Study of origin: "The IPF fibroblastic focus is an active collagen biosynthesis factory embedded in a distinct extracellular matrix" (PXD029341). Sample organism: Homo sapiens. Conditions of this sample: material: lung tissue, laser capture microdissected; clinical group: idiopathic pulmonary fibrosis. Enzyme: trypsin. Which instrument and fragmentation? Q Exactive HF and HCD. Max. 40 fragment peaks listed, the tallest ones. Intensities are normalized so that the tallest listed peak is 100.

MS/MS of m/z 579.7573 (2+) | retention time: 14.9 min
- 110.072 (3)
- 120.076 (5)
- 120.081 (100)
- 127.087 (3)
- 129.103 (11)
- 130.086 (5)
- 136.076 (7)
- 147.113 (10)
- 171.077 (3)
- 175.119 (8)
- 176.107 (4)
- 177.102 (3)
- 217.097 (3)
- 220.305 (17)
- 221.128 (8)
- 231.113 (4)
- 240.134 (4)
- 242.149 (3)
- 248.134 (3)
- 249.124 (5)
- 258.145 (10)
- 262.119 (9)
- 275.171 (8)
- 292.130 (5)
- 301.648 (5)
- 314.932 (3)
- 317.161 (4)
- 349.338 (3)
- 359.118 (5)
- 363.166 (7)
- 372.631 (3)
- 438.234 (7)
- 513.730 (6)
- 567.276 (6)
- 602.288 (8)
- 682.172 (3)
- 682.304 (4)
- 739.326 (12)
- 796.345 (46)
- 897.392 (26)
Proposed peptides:
- GGFTGGDEYQK (secure)
Modifications: none; Precursor mass error: +1.0 ppm; Matched intensity: 77%; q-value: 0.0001; From protein: Indolethylamine N-methyltransferase (INMT, O95050); Residues: 3-13; Observed mass: 1157.500 Da; Residues whose order the peaks leave open: G1-F3
Identified fragments:
147.113 y1
275.171 y2
438.234 y3
567.276 y4
682.304 y5
739.326 y6
796.345 y7
897.392 y8
262.119 b3
363.166 b4
129.103 y1-H2O
130.086 y1-NH3
258.145 y2-NH3
513.730 y9-H2O^2
221.128 internal FT-CO
231.113 internal FT-H2O
249.124 internal FT
292.130 internal YQ
359.118 internal GGDE
120.081 F immonium
136.076 Y immonium